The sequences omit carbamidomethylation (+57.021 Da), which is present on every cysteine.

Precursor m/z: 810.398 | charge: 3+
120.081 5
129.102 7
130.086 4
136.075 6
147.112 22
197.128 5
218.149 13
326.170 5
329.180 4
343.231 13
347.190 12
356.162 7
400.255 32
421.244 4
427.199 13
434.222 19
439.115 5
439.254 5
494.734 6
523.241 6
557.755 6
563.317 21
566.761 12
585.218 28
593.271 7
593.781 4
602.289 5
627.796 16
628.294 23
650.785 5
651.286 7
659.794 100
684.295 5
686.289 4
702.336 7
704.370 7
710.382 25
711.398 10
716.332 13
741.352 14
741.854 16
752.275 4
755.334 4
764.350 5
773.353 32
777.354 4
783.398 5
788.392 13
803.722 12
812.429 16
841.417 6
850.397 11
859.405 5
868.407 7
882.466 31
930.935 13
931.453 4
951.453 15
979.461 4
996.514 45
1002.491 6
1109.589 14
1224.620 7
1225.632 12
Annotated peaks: 147.112 = y1 +K, 343.231 = y3 +PV, 400.255 = y4 +G, 563.317 = y5 +Y, 710.382 = y6 +F, 882.466 = y8 +AT, 996.514 = y9 +N, 1109.589 = y10 +L, 1224.620 = y11 +D, 129.102 = y1-H2O, 130.086 = y1-NH3, 777.354 = y15-NH3^2, 326.170 = b3-H2O, 439.254 = b4-H2O, 704.370 = b6-H2O, 841.417 = b7-H2O, 120.081 = Imm-F, 136.075 = Imm-Y
Proposed peptides:
1) Q(+0.98)LTLQHHMGSADLNATFYGPVK	possible
2) QLTLQ(+0.98)HHMGSADLNATFYGPVK	unlikely
Positional isomers that this scan does not fully resolve.
From protein: Cullin-3 (CUL3, Q13618); Organism: Homo sapiens; Precursor neutral mass: 2428.172 Da

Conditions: The sample derives from Homo sapiens. Enzyme used for proteolysis: trypsin. Fragmentation method: HCD.